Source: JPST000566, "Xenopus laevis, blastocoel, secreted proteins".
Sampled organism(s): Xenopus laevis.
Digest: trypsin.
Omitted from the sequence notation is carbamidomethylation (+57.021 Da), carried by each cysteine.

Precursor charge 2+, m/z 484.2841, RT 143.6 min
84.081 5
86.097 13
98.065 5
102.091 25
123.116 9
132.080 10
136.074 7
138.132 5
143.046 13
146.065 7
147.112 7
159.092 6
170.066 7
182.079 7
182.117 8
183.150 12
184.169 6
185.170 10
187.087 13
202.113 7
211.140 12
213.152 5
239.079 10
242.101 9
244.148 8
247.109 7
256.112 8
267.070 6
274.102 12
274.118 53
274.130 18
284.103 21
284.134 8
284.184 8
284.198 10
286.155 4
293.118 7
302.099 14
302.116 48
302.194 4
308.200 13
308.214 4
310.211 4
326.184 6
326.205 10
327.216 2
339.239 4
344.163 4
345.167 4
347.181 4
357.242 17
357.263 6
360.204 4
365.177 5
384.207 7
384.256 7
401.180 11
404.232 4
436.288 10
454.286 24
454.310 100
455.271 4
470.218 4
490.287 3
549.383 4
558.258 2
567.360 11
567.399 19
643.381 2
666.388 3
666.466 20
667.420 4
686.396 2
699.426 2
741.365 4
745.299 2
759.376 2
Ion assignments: 84.081 imm(K-NH3), 86.097 imm(L/I), 147.112 y1, 159.092 imm(W), 274.118 a2, 284.103 b2-H2O, 284.198 y5++, 286.155 internal WV, 302.116 b2, 308.200 internal IPP, 310.211 internal VIP, 339.239 y3-H2O, 357.242 y3, 401.180 b3, 436.288 y4-H2O, 454.310 y4, 567.399 y5, 666.466 y6
Interpretation: DWVIPPIK, 0.98
Formula: C48H74N10O11
Calculated monoisotopic mass: 966.5539 Da
Mass error: -0.2 ppm
Explained intensity: 46%
Bond coverage: 5 of 7
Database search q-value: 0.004